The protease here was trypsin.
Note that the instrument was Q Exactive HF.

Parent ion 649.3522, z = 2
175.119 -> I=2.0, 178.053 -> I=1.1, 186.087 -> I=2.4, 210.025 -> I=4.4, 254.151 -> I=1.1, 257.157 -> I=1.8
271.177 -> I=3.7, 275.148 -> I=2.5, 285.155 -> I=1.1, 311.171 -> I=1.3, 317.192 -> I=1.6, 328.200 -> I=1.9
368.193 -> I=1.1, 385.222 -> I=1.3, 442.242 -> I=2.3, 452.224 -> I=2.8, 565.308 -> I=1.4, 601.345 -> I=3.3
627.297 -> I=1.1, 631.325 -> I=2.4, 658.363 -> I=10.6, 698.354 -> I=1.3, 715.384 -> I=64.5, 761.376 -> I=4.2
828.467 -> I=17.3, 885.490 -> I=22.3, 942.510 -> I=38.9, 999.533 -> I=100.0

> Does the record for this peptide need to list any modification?
No modifications to list.

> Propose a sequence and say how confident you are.
AGGLGGGLGGGNIAAR
Match probability: 0.99

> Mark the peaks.
y1 175.12
b3 186.09
int. GNI 285.16
y3 317.19
b7-H2O 452.22
b8-H2O 565.31
y6 601.35
y7 658.36
y8-NH3 698.35
y8 715.38
y9 828.47
y10 885.49
y11 942.51
y12 999.53

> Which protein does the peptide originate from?
YdbS-like PH domain-containing protein (CHLRE_01g025350v5, A0A2K3E6F2), residues 108 to 123.

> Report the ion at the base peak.
The annotation at m/z 999.533 is y12, which stands for the last 12 residues (GGGLGGGNIAAR), charge 1+.

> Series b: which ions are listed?
b3.